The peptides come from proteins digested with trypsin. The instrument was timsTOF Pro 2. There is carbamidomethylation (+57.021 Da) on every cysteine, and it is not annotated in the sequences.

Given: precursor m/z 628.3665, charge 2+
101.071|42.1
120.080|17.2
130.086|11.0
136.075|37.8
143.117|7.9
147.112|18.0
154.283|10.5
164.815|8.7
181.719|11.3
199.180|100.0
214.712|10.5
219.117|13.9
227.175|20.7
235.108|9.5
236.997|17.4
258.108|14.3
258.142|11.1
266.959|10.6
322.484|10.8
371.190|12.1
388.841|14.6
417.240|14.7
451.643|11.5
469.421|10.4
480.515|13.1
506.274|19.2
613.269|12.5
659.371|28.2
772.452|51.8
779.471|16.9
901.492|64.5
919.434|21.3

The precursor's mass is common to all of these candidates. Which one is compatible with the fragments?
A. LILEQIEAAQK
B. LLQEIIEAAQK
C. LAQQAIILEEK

Choose B, LLQEIIEAAQK.

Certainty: very high
Fragment ions: 101.071 [imm Q], 130.086 [y1-NH3], 147.112 [y1], 199.180 [a2], 227.175 [b2], 258.108 [internal QE], 258.142 [y2-NH3], 371.190 [internal LQE], 417.240 [y4], 506.274 [y9-H2O 2+], 659.371 [y6], 772.452 [y7], 901.492 [y8]